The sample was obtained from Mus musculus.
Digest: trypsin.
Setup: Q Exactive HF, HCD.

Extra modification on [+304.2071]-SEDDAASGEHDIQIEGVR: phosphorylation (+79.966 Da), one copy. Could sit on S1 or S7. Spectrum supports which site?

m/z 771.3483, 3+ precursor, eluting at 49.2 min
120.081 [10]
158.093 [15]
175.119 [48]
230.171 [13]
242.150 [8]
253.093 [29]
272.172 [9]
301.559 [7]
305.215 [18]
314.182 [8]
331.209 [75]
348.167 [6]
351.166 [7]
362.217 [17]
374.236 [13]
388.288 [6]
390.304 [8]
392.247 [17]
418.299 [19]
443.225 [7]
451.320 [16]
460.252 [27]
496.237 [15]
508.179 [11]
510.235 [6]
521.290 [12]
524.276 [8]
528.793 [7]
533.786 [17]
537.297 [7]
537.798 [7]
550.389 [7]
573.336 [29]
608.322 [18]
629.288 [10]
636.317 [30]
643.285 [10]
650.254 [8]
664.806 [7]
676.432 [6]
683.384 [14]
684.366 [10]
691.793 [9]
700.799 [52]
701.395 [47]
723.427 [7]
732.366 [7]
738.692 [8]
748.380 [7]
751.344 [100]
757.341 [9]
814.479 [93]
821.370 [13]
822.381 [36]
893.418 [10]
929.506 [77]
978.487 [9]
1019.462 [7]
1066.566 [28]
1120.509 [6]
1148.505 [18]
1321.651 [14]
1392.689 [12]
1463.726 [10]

There is a fit between b(3) at 636.317, b(4) at 751.344 and b(5) at 822.381 and S7, and none between b(3) at 636.317, b(4) at 751.344 and b(5) at 822.381 and S1. The modification is assigned to S7: [+304.2071]-SEDDAAS[+79.9663]GEHDIQIEGVR.

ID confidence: 0.99
What each peak is:
* 158.093 = y(1)-NH3
* 175.119 = y(1)
* 242.150 = IQ internal
* 253.093 = HD internal
* 305.215 = tag ion
* 314.182 = y(3)-NH3
* 331.209 = y(3)
* 392.247 = b(1)
* 443.225 = y(4)-NH3
* 460.252 = y(4)
* 521.290 = b(2)
* 533.786 = y(9)(2+)
* 573.336 = y(5)
* 608.322 = a(3)
* 636.317 = b(3)
* 643.285 = b(10)-H3PO4(2+)
* 683.384 = y(6)-H2O
* 684.366 = y(6)-NH3
* 700.799 = b(11)-H3PO4(2+)
* 701.395 = y(6)
* 732.366 = y(14)-H3PO4(2+)
* 738.692 = precursor-H3PO4(3+)
* 751.344 = b(4)
* 757.341 = b(12)-H3PO4(2+)
* 814.479 = y(7)
* 821.370 = b(13)-H3PO4(2+)
* 822.381 = b(5)
* 893.418 = b(6)
* 929.506 = y(8)
* 1019.462 = b(8)-H3PO4
* 1066.566 = y(9)
* 1148.505 = b(9)-H3PO4
* 1321.651 = y(12)-H3PO4
* 1392.689 = y(13)-H3PO4
* 1463.726 = y(14)-H3PO4